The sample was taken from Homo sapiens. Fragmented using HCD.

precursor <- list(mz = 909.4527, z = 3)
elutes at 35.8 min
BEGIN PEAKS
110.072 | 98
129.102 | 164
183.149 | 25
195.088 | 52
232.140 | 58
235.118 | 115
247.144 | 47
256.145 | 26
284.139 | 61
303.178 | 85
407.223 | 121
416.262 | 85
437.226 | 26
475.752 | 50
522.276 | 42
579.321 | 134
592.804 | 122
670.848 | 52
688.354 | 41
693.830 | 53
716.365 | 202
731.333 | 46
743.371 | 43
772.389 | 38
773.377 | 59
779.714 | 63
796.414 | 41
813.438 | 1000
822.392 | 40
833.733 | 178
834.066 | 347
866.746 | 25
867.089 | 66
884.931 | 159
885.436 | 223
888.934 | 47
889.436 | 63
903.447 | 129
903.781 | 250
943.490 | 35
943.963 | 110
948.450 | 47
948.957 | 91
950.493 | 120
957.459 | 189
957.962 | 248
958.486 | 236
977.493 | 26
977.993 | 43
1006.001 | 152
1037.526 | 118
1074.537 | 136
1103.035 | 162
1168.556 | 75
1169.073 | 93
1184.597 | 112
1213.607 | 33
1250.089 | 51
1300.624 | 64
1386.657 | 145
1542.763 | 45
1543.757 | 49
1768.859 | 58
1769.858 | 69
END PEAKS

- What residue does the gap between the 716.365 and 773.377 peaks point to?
  The gap amounts to 57.012; the matching residue is glycine (G) at residue mass 57.021.

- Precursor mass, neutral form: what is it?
  2725.336 Da, from (m/z − 1.00728) × 3.

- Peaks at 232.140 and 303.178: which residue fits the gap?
  A residue mass of 71.037, that of alanine (A), matches the observed gap of 71.038.

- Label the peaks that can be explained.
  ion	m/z
imm. H	110.072
int GH	195.088
y2	232.140
int HP	235.118
int PW-CO	256.145
int PW	284.139
y3	303.178
y7++	407.223
y4	416.262
y8++	475.752
b4	522.276
y5	579.321
y10++	592.804
b12++	670.848
y12++	693.830
b6	716.365
y13++	743.371
b7	773.377
y7-NH3	796.414
y7	813.438
y22+++	833.733
y22+++ isotope	834.066
y15++	884.931
y15++ isotope	885.436
b16++	888.934
b16++ isotope	889.436
prec-H2O+++	903.447
prec-NH3+++	903.781
b17-H2O++	948.450
b17-NH3++	948.957
y8	950.493
b17++	957.459
b17++ isotope	957.962
b9	958.486
y17++	977.493
y17++ isotope	977.993
b18++	1006.001
y9	1037.526
b19++	1074.537
y20++	1103.035
y21++	1168.556
y10	1184.597
y22++	1250.089
y12	1386.657
b14	1542.763
b14 isotope	1543.757
y15	1768.859
y15 isotope	1769.858

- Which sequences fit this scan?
  KVYMGHGGKPWVSDFSHPHYLAGR
Confidence: 99%